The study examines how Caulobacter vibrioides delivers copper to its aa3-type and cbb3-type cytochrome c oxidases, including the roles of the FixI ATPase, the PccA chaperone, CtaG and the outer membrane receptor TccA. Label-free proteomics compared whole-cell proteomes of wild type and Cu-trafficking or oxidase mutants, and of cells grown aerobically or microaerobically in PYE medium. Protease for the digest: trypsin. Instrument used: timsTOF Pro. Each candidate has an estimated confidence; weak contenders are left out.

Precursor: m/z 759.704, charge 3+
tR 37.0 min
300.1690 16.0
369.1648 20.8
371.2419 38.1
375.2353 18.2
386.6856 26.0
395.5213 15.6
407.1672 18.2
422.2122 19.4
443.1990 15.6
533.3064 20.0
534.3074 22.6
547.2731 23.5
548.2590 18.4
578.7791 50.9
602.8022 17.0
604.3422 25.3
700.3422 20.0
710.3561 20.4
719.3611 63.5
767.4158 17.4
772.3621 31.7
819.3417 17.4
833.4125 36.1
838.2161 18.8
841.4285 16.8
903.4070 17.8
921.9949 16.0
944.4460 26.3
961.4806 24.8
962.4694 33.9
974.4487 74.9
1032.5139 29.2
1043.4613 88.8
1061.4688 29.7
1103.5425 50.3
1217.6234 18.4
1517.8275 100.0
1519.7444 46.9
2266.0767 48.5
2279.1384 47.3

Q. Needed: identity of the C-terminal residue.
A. Arginine, i.e. R.

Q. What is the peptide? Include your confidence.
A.
* NPIQM[Oxidation]ATMASIAAQNDAGSTLR (confidence 95%)

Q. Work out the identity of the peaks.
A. {"y3-H2O": 371.2419, "y5": 533.3064, "y6": 604.3422, "y7": 719.3611, "b7": 772.3621, "y8": 833.4125, "b8": 903.4070, "y9-NH3": 944.4460, "y9": 961.4806, "b9": 974.4487, "y10": 1032.5139, "b10-H2O": 1043.4613, "b10": 1061.4688, "y11": 1103.5425}

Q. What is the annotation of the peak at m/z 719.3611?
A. The identity of the m/z 719.3611 peak is y7: the last 7 residues (DAGSTLR), charge 1+.

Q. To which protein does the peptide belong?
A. Type I protein secretion ATP-binding protein RsaD (rsaD, A0A0H3C5F7), residues 180 to 201.

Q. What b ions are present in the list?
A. b7, b8, b9 and b10.

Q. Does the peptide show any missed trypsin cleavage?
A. No site was missed.